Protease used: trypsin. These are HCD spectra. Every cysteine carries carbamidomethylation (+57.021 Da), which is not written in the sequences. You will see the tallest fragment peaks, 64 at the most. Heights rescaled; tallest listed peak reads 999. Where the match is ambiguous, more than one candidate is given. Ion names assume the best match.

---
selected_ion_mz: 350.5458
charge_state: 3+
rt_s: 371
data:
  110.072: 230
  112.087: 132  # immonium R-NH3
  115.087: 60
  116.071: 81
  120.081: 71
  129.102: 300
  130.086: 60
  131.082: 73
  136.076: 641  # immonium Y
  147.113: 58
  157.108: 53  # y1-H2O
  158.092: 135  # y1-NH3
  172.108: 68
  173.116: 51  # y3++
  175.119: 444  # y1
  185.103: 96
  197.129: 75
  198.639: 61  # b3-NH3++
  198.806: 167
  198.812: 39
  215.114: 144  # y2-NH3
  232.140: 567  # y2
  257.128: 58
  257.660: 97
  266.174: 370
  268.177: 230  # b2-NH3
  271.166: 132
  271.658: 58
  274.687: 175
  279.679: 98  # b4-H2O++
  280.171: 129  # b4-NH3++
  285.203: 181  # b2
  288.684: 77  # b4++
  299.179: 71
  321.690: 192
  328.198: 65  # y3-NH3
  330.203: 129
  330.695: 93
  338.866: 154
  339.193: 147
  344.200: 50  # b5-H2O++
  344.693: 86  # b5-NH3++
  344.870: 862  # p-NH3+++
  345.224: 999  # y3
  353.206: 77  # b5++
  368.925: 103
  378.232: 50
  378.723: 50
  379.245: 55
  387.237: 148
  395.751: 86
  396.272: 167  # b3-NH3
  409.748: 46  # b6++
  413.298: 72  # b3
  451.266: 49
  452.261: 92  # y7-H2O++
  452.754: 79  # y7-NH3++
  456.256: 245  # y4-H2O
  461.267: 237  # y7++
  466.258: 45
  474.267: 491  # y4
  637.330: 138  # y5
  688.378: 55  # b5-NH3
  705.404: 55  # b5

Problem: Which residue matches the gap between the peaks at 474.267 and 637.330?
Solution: Delta = 163.063; match: tyrosine (Y) (residue mass 163.063).

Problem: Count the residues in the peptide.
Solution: Peptide length = 8 residues.

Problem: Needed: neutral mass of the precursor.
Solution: Computed: 1048.616 Da. Method: (m/z − 1.00728) × 3.

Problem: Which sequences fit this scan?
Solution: KRKYELGR [0.99]